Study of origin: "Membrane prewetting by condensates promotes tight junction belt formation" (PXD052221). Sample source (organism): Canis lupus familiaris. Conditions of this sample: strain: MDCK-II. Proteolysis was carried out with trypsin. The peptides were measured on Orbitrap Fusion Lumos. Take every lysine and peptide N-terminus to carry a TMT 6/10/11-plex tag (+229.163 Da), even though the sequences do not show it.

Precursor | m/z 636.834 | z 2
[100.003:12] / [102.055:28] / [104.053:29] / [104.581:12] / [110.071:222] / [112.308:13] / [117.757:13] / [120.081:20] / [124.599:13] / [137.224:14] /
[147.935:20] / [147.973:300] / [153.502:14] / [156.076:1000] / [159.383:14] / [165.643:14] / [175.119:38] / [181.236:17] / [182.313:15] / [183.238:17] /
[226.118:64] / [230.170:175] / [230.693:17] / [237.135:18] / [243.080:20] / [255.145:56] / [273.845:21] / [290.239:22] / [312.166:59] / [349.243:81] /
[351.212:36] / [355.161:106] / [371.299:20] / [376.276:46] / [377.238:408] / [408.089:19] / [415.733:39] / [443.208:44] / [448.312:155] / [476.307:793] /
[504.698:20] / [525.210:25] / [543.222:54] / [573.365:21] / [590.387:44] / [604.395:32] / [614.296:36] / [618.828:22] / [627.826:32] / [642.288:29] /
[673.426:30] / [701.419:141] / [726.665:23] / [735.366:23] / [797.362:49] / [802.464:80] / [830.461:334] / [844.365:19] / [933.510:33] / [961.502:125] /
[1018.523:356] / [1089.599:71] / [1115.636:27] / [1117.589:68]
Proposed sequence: FVPQEMGVH 0.99
Mods: only the fixed ones | Formula: C55[13C]4H90N13[15N]O15S | Share of listed intensity explained: 82% | Bond coverage: 8 of 8 | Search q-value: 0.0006 | Observed mass: 1271.653 Da
Annotation: y1 +H (156.076), y2 +V (255.145), y3 +G (312.166), y4 +M (443.208), y7 +PQE (797.362), b1 +F (377.238), b2 +V (476.307), b3 +P (573.365), b4 +Q (701.419), b5 +E (830.461), b6 +M (961.502), b7 +G (1018.523), b8 +V (1117.589), y2-H2O (237.135), a1 (349.243), a2 (448.312), a4 (673.426), a5 (802.464), a6 (933.510), a8 (1089.599), prec-H2O++ (627.826), int(PQ) (226.118), int(PQE) (355.161), int(PQEMG) (543.222), int(PQEMGV) (642.288), imm. E (102.055), imm. M (104.053), imm. H (110.071), imm. F (120.081), cleaved tag (230.170)